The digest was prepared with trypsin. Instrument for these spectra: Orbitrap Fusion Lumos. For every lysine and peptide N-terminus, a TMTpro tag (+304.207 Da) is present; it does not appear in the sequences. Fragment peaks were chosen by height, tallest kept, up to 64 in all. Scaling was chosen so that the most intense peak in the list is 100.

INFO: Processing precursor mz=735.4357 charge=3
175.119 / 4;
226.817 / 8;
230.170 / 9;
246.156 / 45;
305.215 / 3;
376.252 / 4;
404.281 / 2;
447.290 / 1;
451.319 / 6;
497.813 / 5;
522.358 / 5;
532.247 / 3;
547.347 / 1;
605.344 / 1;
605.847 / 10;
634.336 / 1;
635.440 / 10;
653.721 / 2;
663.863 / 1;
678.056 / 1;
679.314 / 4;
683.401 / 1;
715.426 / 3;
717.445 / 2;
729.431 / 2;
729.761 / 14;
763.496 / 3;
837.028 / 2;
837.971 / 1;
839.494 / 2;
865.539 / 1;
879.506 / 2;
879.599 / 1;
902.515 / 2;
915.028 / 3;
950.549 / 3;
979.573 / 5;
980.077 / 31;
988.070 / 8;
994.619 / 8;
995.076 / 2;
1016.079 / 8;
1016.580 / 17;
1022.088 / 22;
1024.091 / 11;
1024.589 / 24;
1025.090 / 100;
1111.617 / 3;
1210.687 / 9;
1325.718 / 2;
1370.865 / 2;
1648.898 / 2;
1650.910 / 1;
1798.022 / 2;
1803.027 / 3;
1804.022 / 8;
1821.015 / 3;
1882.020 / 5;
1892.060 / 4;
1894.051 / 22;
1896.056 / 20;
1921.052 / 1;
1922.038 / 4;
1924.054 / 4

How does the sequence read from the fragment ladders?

Precursor: m/z 735.4357; charge: 3+; neutral mass: 2203.285 Da.

y-ion series, C-terminus onward, starting at 19.018 (water plus a proton):
y1 175.119: +156.101 = R
y2 246.156: +71.037 = A
y? 532.247: +286.091 = residues left unassigned
y? 679.314: +147.067 = F
y? 1111.617: +432.303 = K(+304.21)
y? 1210.687: +99.070 = V
y? 1325.718: +115.031 = D
Remaining mass between the last y ion and MH+: 878.57 = residues left unassigned

The b series goes from the N-terminus, and its starting value is a proton (1.007):
b1 376.252: +375.245 = A with the terminal +304.21
b2 447.290: +71.038 = A
b3 879.599: +432.309 = K(+304.21)
b4 994.619: +115.020 = D

The steps fix AAKDVKF<gap 286.091>AR, where a mass stands for residues that they leave open.

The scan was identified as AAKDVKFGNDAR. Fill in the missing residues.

286.091 Da is GND, whose residues add up to 286.091.
Calculated mass 2203.289 Da; observed 2203.285 Da.

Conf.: firm
Peak identities:
175.119	y1
246.156	y2
305.215	tag ion
376.252	b1
447.290	b2
497.813	b4^2
532.247	y5
547.347	b5^2
605.847	y8^2
679.314	y6
729.431	parent-18^3
729.761	parent-17^3
763.496	b6^2
837.028	b7^2
865.539	b8^2
879.506	y10^2
879.599	b3
915.028	y11^2
980.077	b10^2
994.619	b4
1111.617	y7
1210.687	y8
1325.718	y9